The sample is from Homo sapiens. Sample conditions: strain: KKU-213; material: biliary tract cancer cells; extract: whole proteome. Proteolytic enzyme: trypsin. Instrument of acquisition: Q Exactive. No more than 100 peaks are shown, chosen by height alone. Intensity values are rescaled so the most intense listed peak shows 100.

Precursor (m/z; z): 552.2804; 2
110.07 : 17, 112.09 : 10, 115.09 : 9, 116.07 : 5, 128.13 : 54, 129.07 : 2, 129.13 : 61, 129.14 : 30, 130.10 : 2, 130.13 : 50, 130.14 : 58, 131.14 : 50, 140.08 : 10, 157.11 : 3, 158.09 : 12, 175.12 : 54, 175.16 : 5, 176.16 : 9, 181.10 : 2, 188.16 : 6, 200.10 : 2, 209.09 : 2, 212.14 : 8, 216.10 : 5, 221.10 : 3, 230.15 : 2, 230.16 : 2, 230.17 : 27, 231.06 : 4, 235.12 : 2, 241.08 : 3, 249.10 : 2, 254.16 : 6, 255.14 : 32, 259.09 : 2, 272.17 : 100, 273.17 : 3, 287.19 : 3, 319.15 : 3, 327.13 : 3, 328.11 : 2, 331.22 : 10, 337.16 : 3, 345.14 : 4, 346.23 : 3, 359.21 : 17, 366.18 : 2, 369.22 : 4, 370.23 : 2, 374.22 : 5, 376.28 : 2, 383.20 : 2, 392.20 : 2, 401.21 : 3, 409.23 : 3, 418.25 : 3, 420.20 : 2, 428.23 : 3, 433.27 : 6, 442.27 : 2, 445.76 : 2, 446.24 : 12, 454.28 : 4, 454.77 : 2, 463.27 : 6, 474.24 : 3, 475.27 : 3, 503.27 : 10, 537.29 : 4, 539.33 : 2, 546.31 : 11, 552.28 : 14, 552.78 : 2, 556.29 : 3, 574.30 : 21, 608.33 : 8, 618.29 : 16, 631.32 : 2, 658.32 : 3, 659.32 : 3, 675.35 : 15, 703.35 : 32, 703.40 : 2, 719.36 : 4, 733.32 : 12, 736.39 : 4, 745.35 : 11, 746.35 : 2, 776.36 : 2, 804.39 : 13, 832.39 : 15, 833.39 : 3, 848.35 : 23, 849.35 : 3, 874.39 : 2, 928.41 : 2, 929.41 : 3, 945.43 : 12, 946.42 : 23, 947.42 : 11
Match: [+229.1629]-ESQEEPR (0.99)
Modified residues: a TMT 6/10/11-plex tag on the N-terminus | Calculated monoisotopic mass: 1102.5458 Da | Mass error: +0.4 ppm | Share of listed intensity explained: 71% | Cleavages seen: 6 of 6 | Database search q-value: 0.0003 | From protein: Epidermal growth factor receptor kinase substrate 8-like protein 2 (EPS8L2, Q9H6S3) | Protein's organism: Homo sapiens | Neutral mass: 1102.546 Da
What each peak is:
mz,ion
112.09,Imm-R-NH3
128.13,reporter ion
129.13,reporter ion
129.14,reporter ion
130.13,reporter ion
130.14,reporter ion
131.14,reporter ion
157.11,y1-H2O
158.09,y1-NH3
175.12,y1
216.10,internal-SQ
230.17,intact tag
241.08,internal-EE-H2O
254.16,y2-H2O
255.14,y2-NH3
259.09,internal-EE
272.17,y2
273.17,y2 isotope
327.13,internal-SQE-H2O
331.22,a1
345.14,internal-SQE
359.21,b1
383.20,y3-H2O
401.21,y3
418.25,a2
428.23,b2-H2O
446.24,b2
546.31,a3
552.28,p(2+)
552.78,p(2+) isotope
556.29,b3-H2O
574.30,b3
658.32,y5
675.35,a4
703.35,b4
745.35,y6
746.35,y6 isotope
804.39,a5
832.39,b5
833.39,b5 isotope